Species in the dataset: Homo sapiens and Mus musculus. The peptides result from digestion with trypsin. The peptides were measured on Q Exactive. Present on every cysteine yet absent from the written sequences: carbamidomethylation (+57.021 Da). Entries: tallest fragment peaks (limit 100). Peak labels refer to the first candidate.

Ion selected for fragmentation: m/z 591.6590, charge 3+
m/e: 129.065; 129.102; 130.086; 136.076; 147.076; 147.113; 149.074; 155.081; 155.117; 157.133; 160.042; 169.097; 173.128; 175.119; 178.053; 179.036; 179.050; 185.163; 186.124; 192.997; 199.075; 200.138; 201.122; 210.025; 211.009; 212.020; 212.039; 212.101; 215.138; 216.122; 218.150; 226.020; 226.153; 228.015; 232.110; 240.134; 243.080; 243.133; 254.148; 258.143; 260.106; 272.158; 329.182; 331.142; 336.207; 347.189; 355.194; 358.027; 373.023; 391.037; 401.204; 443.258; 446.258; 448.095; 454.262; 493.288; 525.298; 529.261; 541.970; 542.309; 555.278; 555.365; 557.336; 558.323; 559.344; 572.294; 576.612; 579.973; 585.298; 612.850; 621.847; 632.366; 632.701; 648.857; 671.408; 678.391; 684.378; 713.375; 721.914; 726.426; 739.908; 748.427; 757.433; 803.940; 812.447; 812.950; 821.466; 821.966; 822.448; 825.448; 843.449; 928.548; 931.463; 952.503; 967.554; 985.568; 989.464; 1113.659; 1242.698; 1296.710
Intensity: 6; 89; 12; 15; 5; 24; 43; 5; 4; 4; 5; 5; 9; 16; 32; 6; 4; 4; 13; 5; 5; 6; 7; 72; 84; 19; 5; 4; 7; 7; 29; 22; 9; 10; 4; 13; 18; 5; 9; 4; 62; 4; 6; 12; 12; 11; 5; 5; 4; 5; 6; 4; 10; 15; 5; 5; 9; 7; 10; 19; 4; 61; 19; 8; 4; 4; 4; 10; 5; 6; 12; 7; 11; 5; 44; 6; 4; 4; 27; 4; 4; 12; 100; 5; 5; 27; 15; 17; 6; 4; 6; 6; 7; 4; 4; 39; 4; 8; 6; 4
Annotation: [(147.113, "y1"), (218.150, "y2"), (347.189, "y3"), (446.258, "y4"), (671.408, "y6"), (336.207, "y6++"), (928.548, "y9"), (985.568, "y10"), (493.288, "y10++"), (1113.659, "y11"), (557.336, "y11++"), (1242.698, "y12"), (621.847, "y12++"), (678.391, "y13++"), (721.914, "y14++"), (757.433, "y15++"), (821.466, "y16++"), (260.106, "b2"), (331.142, "b3"), (989.464, "b10"), (129.102, "y1-H2O"), (130.086, "y1-NH3"), (200.138, "y2-H2O"), (201.122, "y2-NH3"), (329.182, "y3-H2O"), (967.554, "y10-H2O"), (612.850, "y12-H2O++"), (748.427, "y15-H2O++"), (812.447, "y16-H2O++"), (812.950, "y16-NH3++"), (243.080, "b2-NH3"), (232.110, "a2"), (240.134, "GSL-H2O internal"), (254.148, "ASI-H2O internal"), (258.143, "GSL internal"), (272.158, "ASI internal"), (355.194, "GSLP internal"), (401.204, "ASIE internal"), (454.262, "PKVE internal"), (821.966, "y16++ isotope")]
Candidate sequences: {"MQASIEKGGSLPKVEAK": "99%"}
Monoisotopic mass: 1771.9502 Da | Bonds covered: 14 of 16 | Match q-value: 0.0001 | Measured neutral mass: 1771.955 Da | Residues the ladder does not order: G9-S10, P12-K13